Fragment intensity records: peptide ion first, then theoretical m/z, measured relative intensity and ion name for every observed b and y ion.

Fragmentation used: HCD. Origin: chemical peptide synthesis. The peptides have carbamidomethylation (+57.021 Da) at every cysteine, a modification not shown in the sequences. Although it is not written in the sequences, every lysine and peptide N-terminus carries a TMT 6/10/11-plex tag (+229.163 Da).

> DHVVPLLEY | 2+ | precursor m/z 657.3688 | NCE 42
182.0812 : 9 = y1
340.7001 : 15 = b4++
345.1971 : 18 = b1
389.2265 : 4 = b5++
482.2561 : 100 = b2
581.3245 : 84 = b3
680.3929 : 66 = b4
777.4457 : 3 = b5
890.5297 : 5 = b6

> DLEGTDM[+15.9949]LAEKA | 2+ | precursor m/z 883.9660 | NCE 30
345.1971 : 93 = b1
447.3128 : 60 = y2
458.2812 : 40 = b2
576.3555 : 32 = y3
587.3238 : 79 = b3
644.3453 : 16 = b4
647.3926 : 41 = y4
745.3929 : 15 = b5
760.4766 : 26 = y5
839.4421 : 59 = b11++
860.4199 : 100 = b6
907.5120 : 23 = y6
1007.4553 : 11 = b7
1180.6082 : 18 = y9
1320.6190 : 13 = b10

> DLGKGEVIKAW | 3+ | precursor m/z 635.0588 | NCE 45
205.0972 : 7 = y1
276.1343 : 2 = y2
345.1971 : 100 = b1
436.7839 : 8 = b4++
458.2812 : 22 = b2
465.2946 : 10 = b5++
515.3027 : 17 = b3
516.3080 : 18 = y7++
529.8160 : 97 = b6++
579.3502 : 45 = b7++
633.3922 : 27 = y3
635.8922 : 18 = b8++
723.4477 : 5 = y9++
746.4763 : 14 = y4
779.9897 : 9 = y10++
814.5211 : 3 = b9++
845.5446 : 8 = y5
974.5872 : 5 = y6
1031.6086 : 9 = y7
1058.6246 : 13 = b6
1157.6930 : 8 = b7
1270.7771 : 2 = b8

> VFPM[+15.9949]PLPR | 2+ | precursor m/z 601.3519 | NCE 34
175.1190 : 19 = y1
272.1717 : 23 = y2
329.2386 : 100 = b1
363.7020 : 2 = y6++
385.2558 : 2 = y3
437.2362 : 2 = y7++
476.3070 : 75 = b2
482.3085 : 20 = y4
573.3598 : 52 = b3
720.3952 : 27 = b4
726.3967 : 15 = y6
817.4479 : 1 = b5
873.4651 : 15 = y7
930.5320 : 7 = b6

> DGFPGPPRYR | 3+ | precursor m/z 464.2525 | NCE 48
175.1190 : 36 = y1
296.1717 : 4 = y4++
338.1823 : 13 = y2
344.6981 : 9 = y5++
345.1971 : 49 = b1
373.2088 : 6 = y6++
402.2186 : 100 = b2
421.7352 : 20 = y7++
495.2694 : 1 = y8++
523.7802 : 4 = y9++
549.2870 : 68 = b3
591.3362 : 4 = y4
646.3398 : 7 = b4
688.3889 : 3 = y5
703.3613 : 13 = b5
745.4104 : 3 = y6
842.4631 : 3 = y7